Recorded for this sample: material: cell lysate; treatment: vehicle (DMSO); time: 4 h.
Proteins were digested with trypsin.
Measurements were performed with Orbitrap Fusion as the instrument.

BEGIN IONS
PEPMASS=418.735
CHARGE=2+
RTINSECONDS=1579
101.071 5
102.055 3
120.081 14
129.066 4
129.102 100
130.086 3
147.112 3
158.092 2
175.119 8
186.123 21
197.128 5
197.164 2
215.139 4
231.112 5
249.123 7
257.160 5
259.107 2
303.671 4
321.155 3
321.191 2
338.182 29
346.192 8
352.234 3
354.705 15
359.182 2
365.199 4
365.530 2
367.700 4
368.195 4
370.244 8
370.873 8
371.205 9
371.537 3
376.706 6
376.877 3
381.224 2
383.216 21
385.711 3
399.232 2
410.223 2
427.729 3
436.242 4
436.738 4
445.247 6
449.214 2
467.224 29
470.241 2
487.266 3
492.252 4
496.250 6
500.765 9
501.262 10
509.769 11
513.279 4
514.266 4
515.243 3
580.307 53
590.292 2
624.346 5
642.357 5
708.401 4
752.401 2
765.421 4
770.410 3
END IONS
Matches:
* AGKIEYR (0.99)
Bonds covered: 6 of 6; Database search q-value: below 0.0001; Measured neutral mass: 835.455 Da
Fragment ions:
y4 580.307
y3 467.224
y2 338.182
y6²⁺ 383.216
y5²⁺ 354.705
y5-NH3²⁺ 346.192
y1 175.119
b4 370.244
b3 257.160
a2 101.071
y5 708.401
y6 765.421
b2 129.066
b4-H2O 352.234
y2-NH3 321.155
Imm-E 102.055
precursor-NH3²⁺ 410.223
y1-NH3 158.092
y3-H2O 449.214